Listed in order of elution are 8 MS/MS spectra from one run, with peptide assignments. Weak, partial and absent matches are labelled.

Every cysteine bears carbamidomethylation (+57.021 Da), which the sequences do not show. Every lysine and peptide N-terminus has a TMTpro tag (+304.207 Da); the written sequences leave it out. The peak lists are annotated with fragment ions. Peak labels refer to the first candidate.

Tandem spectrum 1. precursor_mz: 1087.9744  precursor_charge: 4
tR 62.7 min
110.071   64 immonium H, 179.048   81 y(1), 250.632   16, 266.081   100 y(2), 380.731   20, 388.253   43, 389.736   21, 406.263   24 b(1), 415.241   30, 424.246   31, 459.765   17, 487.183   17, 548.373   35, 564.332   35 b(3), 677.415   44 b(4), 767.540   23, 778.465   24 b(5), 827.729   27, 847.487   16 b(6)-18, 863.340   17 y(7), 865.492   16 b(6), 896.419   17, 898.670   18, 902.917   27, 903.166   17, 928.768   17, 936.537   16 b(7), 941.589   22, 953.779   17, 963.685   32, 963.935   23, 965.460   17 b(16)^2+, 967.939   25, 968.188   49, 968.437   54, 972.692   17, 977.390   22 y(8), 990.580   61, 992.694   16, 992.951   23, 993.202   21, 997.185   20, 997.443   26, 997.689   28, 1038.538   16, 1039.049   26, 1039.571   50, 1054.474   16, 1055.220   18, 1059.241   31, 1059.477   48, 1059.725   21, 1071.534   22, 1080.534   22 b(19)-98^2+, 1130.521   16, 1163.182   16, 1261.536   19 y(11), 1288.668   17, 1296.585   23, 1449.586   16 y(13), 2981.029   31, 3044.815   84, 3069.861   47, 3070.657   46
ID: TASLTSAS(ph)SVDGSRPQPCAHSDSSEGMGQVNHTMEVSC (tentative, 50%) / TASLTSASS(ph)VDGSRPQPCAHSDSSEGMGQVNHTMEVSC (speculative, 20%) / TASLTS(ph)ASSVDGSRPQPCAHSDSSEGMGQVNHTMEVSC (speculative, 10%)
Localization is not certain.
Neutral mass: 4347.868 Da

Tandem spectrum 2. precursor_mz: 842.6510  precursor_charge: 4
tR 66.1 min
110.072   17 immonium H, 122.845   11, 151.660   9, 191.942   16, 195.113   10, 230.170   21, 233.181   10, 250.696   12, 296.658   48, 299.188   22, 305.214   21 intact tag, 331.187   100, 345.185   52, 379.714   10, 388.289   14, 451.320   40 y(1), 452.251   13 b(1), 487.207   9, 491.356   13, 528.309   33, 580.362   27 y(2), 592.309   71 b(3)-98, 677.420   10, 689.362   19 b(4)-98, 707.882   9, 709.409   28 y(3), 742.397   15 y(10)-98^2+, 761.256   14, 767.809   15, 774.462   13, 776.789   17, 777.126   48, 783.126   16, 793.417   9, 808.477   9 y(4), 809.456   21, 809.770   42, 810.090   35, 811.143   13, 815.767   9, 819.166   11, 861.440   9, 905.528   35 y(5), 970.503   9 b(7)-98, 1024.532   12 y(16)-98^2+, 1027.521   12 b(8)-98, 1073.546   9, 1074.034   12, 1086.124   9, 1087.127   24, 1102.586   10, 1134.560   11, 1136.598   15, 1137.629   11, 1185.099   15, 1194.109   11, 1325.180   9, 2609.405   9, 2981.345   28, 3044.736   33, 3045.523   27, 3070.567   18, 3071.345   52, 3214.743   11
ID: M(ox)AS(ph)PPPSGPPSAAHTPFHQS(ph)PVEEK (firm, 98%)
Elemental formula: C130[13C]14H223N33[15N]4O49P2S | Neutral mass: 3366.575 Da

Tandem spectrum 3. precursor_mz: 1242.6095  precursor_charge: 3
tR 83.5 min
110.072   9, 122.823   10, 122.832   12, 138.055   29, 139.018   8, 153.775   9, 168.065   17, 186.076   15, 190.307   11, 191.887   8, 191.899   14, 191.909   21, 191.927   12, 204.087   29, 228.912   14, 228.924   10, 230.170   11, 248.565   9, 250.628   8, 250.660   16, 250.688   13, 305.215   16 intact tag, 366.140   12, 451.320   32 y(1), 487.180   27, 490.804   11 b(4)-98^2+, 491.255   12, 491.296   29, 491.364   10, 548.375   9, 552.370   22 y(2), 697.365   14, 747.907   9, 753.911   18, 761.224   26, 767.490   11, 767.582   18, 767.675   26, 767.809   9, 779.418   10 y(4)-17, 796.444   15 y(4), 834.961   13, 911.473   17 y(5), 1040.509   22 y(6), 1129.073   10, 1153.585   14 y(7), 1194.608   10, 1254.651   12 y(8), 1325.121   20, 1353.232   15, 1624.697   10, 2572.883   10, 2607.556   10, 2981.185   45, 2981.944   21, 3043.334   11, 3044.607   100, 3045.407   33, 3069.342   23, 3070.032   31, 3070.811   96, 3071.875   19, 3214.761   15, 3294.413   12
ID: KSSS(ph)SVQLMESSESTNTTIEDEDTK (speculative, 30%) / KSS(ph)SSVQLMESSESTNTTIEDEDTK (speculative, 20%) / KS(ph)SSSVQLMESSESTNTTIEDEDTK (speculative, 20%)
Localization is not certain.
Neutral mass: 3724.807 Da

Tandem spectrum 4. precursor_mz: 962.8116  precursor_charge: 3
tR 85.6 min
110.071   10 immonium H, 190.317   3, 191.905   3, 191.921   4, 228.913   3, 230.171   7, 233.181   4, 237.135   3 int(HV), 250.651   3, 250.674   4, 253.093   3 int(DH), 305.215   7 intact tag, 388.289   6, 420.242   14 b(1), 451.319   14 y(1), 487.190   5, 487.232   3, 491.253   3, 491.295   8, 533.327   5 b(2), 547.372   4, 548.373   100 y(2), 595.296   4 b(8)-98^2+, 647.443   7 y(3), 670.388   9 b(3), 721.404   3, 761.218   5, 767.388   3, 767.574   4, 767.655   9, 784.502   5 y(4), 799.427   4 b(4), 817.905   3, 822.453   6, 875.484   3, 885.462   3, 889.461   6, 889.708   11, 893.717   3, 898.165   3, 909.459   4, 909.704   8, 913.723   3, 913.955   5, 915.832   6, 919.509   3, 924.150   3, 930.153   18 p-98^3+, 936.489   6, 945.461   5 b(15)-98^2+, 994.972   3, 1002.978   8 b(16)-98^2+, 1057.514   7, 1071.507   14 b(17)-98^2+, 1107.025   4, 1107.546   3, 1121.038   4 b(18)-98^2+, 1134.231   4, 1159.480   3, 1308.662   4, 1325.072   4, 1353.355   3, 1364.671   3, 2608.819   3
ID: DLHES(ph)SFSLSGSQIDDHVPK (tentative, 40%) / DLHESS(ph)FSLSGSQIDDHVPK (speculative, 30%) / DLHESSFS(ph)LSGSQIDDHVPK (speculative, 20%)
Localization is not certain.
Neutral mass: 2885.413 Da

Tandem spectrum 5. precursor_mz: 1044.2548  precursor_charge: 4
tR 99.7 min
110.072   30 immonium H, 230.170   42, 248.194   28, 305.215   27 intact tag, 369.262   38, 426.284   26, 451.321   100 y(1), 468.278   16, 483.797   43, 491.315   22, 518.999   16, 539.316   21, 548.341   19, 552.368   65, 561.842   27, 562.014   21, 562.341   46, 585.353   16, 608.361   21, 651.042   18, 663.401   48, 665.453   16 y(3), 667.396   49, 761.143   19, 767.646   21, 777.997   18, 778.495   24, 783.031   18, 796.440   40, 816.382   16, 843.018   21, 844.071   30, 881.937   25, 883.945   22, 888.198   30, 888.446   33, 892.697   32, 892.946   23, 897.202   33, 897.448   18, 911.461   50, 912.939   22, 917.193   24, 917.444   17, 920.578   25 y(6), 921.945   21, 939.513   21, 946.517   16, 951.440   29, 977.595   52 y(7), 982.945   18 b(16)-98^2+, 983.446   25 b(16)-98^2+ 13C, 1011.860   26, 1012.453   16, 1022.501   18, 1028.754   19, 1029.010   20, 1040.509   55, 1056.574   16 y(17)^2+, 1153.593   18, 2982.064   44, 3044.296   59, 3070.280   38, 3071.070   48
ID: AEET(ph)GM(ox)SSEDDGLPRSPPEM(ox)SLLHDVGPGTTIK (speculative, 25%) / AEETGM(ox)SSEDDGLPRS(ph)PPEM(ox)SLLHDVGPGTTIK (speculative, 20%) / AEETGM(ox)S(ph)SEDDGLPRSPPEM(ox)SLLHDVGPGTTIK (speculative, 5%)
Localization is not certain.
Neutral mass: 4172.990 Da

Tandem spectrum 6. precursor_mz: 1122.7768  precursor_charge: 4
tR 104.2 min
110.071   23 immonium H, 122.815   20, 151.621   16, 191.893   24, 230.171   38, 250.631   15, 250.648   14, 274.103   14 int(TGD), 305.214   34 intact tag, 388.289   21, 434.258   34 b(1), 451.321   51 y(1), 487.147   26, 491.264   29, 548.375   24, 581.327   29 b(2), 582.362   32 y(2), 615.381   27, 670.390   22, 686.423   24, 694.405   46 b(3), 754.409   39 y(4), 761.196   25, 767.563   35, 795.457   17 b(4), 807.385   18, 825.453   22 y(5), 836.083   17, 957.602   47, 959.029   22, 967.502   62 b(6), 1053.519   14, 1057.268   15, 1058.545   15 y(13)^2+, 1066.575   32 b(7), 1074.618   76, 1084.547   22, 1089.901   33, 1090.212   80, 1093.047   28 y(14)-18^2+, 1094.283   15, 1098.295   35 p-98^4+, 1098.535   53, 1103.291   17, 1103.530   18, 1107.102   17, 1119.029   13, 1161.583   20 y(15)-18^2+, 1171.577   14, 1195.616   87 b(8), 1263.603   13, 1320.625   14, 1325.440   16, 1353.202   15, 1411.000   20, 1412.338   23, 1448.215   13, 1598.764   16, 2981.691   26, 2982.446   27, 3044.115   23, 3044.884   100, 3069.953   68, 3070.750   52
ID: EFITGDVEPT(ph)DAESAW(ox)HSENEEEDKLAGDMK (fair, 80%) / EFITGDVEPT(ph)DAESAWH(ox)SENEEEDKLAGDMK (speculative, 10%)
Localization is not certain.
Neutral mass: 4487.078 Da

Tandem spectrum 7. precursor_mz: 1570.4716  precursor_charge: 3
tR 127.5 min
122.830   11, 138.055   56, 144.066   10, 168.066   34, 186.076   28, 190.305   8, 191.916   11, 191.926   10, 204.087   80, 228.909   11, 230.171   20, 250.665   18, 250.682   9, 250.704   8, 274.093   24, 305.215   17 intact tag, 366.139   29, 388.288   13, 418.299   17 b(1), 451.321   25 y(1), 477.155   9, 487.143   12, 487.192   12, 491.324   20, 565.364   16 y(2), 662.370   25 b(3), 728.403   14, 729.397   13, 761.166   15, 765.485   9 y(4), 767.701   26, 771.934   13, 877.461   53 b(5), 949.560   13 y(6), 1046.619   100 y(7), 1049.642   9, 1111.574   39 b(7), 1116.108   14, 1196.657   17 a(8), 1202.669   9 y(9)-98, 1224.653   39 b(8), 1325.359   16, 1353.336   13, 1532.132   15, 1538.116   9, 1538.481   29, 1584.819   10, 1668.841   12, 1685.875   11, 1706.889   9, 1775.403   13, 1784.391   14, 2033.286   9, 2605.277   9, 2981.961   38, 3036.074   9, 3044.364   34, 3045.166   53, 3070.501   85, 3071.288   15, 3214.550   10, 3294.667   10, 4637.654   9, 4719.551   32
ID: IEDSQPHIPLIDDTDLEEDAALKQNSS(ph)PPSSLNK (fair, 70%) / IEDSQPHIPLIDDTDLEEDAALKQNS(ph)SPPSSLNK (speculative, 10%) / IEDSQPHIPLIDDT(ph)DLEEDAALKQNSSPPSSLNK (speculative, 5%)
Localization is not certain.
Neutral mass: 4708.393 Da

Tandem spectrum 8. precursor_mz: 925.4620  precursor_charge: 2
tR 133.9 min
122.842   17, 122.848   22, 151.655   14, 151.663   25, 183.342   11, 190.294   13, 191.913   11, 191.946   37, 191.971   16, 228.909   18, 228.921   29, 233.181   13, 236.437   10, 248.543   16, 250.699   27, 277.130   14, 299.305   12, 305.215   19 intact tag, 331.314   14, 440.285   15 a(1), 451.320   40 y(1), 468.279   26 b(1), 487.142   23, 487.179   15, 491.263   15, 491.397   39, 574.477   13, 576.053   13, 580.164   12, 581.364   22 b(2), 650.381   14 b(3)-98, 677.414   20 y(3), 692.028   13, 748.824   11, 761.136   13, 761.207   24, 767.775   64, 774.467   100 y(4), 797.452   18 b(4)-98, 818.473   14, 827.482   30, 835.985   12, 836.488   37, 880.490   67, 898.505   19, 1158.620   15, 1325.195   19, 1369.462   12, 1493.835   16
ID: YLS(ph)FT(ph)PPEK (good, 90%)
Elemental formula: C68[13C]14H128N12[15N]4O27P2 | Neutral mass: 1848.909 Da

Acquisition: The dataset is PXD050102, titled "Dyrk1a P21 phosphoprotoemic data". This sample is of Mus musculus origin. Conditions of this sample: material: whole brain; time: postnatal day 21; extract: phosphopeptide immunoaffinity enrichment. Proteolytic enzyme: trypsin. Run on Orbitrap Fusion, fragmented with HCD.